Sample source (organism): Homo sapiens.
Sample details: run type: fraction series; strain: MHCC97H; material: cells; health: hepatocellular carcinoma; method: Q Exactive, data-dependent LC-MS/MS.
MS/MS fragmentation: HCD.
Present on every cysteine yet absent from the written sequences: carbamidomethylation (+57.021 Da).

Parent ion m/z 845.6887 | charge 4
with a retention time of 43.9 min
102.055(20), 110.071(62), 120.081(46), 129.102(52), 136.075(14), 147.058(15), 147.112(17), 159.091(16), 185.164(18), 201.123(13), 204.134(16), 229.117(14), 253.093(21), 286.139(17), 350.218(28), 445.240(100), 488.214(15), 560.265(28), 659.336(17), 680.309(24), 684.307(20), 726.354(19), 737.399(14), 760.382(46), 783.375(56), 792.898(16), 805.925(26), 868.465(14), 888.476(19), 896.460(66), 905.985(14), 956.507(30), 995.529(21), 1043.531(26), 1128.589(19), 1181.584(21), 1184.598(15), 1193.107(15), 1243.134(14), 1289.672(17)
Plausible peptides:
1. VIHDNFGIVEGLMTTVHAITATQK(+43.01)TVDGPSGK, probability 65%
2. (+43.01)-VIHDNFGIVEGLMTTVHAITATQKTVDGPSGK, probability 20%
Same sequence; the site is what is uncertain.
From protein: Glyceraldehyde-3-phosphate dehydrogenase (GAPDH, P04406)
Location: 163-194
Neutral mass: 3378.726 Da
Peak annotations (top candidate):
E immonium 102.06
H immonium 110.07
F immonium 120.08
y1-H2O 129.10
y1 147.11
a2 185.16
int TV 201.12
y2 204.13
int VE 229.12
int HD 253.09
int VEG 286.14
b3 350.22
y5 445.24
y6 560.27
y7 659.34
b6 726.35
y8 760.38
b7 783.38
a8 868.47
b8 896.46
b9 995.53
y20^2 1043.53
y22^2 1128.59
b11 1181.58
y23-NH3^2 1184.60
y23^2 1193.11